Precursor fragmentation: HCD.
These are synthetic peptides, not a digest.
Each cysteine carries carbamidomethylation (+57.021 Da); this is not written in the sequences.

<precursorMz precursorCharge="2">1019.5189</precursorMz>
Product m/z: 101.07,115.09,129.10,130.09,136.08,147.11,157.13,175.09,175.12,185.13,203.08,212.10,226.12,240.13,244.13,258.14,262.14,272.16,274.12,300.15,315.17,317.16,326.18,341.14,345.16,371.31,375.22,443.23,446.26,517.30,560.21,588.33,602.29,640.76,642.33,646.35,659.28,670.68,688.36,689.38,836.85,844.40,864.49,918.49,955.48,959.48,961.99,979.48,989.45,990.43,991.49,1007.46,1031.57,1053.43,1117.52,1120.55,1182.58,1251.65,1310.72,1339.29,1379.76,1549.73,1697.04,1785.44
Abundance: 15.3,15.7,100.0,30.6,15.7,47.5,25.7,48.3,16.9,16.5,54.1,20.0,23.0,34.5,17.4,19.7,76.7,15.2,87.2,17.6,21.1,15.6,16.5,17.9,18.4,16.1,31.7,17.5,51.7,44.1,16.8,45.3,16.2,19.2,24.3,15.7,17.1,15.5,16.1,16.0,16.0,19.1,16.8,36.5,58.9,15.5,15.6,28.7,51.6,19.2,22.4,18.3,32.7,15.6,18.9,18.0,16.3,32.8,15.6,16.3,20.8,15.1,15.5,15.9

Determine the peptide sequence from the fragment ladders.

A neutral mass of 2037.023 Da follows from the precursor at m/z 1019.5189 with charge 2+.

For the y series, read from the C-terminus and start from water plus a proton (19.018):
y1 147.11: +128.09 = K
y2 262.14: +115.03 = D
y3 375.22: +113.08 = L/I
y4 446.26: +71.04 = A
y5 517.30: +71.04 = A
y6 588.33: +71.03 = A
y7 689.38: +101.05 = T
y9 918.49: +229.11 = a gap that fits Q + T (order open)
y10 1031.57: +113.08 = L/I
y12 1251.65: +220.08 = a gap that fits G + Y (order open)
y13 1379.76: +128.11 = K
Step from the final y ion to the whole peptide (MH+): 658.27 = unidentified residues

The b-ion series, read from the N-terminus, with a start of 1.007 (one proton):
b2 203.08: +202.07 = a gap that fits A + M, or D + S (order open)
b3 274.12: +71.04 = A
b4 345.16: +71.04 = A
b ion 659.28: +314.12 = a gap that fits Q + W (order open)
b ion 844.40: +185.12 = a gap that fits G + K (order open)
b ion 1007.46: +163.06 = Y
b ion 1120.55: +113.09 = L/I

Across the two ladders, b 844.40 to the complement of y 1251.65: 57.01 = G

What the steps support is [202.07 Da]AA[314.12 Da]KGYL[229.11 Da]TAAALDK; they leave the rest open. L = Leu or Ile.

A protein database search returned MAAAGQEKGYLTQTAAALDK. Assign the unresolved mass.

- MA: calculated 202.078, observed 202.07
- GQE: calculated 314.123, observed 314.12
- TQ: calculated 229.106, observed 229.11
Calculated mass 2037.020 Da; observed 2037.023 Da.

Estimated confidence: 99%
Ions assigned: 147.11 = y1+, 262.14 = y2+, 375.22 = y3+, 446.26 = y4+, 517.30 = y5+, 588.33 = y6+, 689.38 = y7+, 918.49 = y9+, 1031.57 = y10+, 1251.65 = y12+, 1379.76 = y13+, 203.08 = b2+, 274.12 = b3+, 345.16 = b4+, 659.28 = b7+, 844.40 = b9+, 1007.46 = b10+, 1120.55 = b11+, 129.10 = y1-H2O+, 130.09 = y1-NH3+, 244.13 = y2-H2O+, 989.45 = b10-H2O+, 990.43 = b10-NH3+, 602.29 = b12-H2O++, 175.09 = a2+, 317.16 = a4+, 157.13 = AL-CO internal, 185.13 = AL internal, 240.13 = EK-H2O internal, 258.14 = EK internal, 315.17 = EKG internal, 443.23 = GQEK internal, 101.07 = imm. Q, 136.08 = imm. Y